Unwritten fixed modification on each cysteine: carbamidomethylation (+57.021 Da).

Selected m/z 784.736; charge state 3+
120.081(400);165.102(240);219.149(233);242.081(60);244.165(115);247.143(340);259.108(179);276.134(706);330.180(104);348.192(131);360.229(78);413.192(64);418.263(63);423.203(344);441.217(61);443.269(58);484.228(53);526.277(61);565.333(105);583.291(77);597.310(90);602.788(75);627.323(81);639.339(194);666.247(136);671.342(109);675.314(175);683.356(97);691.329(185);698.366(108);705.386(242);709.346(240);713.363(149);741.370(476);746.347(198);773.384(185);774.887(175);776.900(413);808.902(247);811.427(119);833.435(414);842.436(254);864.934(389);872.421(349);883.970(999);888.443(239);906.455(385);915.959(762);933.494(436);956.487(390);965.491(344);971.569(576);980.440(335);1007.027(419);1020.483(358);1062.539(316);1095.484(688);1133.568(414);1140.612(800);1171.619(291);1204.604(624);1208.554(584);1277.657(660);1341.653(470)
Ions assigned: {"imm F": 120.081, "b2-NH3": 259.108, "b2": 276.134, "int. FVT-H2O": 330.180, "int. FVT": 348.192, "int. AGFH": 413.192, "y4": 418.263, "b3": 423.203, "y5": 565.333, "y12-CH4SO^2": 639.339, "y12^2": 671.342, "y7-CH4SO": 705.386, "y14^2": 773.384, "y15-CH4SO^2": 776.900, "y15^2": 808.902, "y17-CH4SO^2": 883.970, "y8-H2O": 888.443, "y8": 906.455, "y17^2": 915.959, "y18-H2O^2": 956.487, "y18^2": 965.491, "y9": 1020.483, "y10": 1133.568, "y11-CH4SO": 1140.612, "y11": 1204.604, "y12": 1341.653}
Peptide call: FQFVTLAGFHALNHGM[Oxidation]FSLAK (secure)
PTMs: oxidation on M16
Molecular formula: C111H162N28O27S
Theoretical neutral mass: 2351.1885 Da
Intensity explained: 50%
Bonds covered: 12 of 20
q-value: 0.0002

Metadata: The material is from Polytomella sp. SAG 198.80. Experimental condition: strain: SAG 198.80; material: cells; medium: HBP medium with butyrate (1 gC/L); time: exponential growth phase. Enzyme used for proteolysis: trypsin. Measurements were performed with Q Exactive HF as the instrument.